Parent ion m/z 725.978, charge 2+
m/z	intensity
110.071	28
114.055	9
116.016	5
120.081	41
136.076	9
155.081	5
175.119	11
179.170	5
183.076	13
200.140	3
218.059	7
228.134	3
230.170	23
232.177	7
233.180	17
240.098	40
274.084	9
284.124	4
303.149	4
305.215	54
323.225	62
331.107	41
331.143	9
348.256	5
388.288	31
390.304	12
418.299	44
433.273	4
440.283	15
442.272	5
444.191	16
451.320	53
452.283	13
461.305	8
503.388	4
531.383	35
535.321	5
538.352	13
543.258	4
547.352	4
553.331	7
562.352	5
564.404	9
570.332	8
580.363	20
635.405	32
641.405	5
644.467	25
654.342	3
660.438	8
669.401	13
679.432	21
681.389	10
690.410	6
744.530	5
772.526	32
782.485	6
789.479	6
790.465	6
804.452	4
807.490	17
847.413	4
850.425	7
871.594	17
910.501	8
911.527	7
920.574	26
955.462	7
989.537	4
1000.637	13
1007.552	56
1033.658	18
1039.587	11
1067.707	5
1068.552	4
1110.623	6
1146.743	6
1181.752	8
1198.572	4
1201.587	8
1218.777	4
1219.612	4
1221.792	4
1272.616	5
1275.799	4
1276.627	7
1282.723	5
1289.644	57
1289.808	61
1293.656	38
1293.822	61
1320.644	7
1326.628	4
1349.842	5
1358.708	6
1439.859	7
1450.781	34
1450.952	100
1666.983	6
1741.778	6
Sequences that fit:
1. [+304.2071]-LILQVEK[+304.2071] (very high, 99%)
Mods: a TMTpro tag on the N-terminus and a TMTpro tag on K7
Monoisotopic mass: 1449.9416 Da
Backbone bonds with an ion: 6 of 6
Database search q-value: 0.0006
Protein match: protein-tyrosine-phosphatase (Ptprk, A0ABK0LF19)
Species: Rattus norvegicus
Stretches of unproven order: none
Fragment assignments:
451.320: y1 +K[+304.2071]
580.363: y2 +E
679.432: y3 +V
807.490: y4 +Q
920.574: y5 +L
1033.658: y6 +I
418.299: b1 +[+304.2071]-L
531.383: b2 +I
644.467: b3 +L
772.526: b4 +Q
871.594: b5 +V
1000.637: b6 +E
562.352: y2-H2O
789.479: y4-H2O
790.465: y4-NH3
390.304: a1
503.388: a2
744.530: a4
1450.952: parent
305.215: whole tag

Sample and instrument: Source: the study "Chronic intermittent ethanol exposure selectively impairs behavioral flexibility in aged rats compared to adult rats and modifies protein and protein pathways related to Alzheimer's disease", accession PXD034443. The sample comes from Rattus norvegicus. Conditions of this sample: material: hippocampus; time: aged (70 weeks old at start); tmt mix: ethanol gavage and water gavage rats; fraction: 5. Digestion: trypsin. Spectra from Q Exactive HF.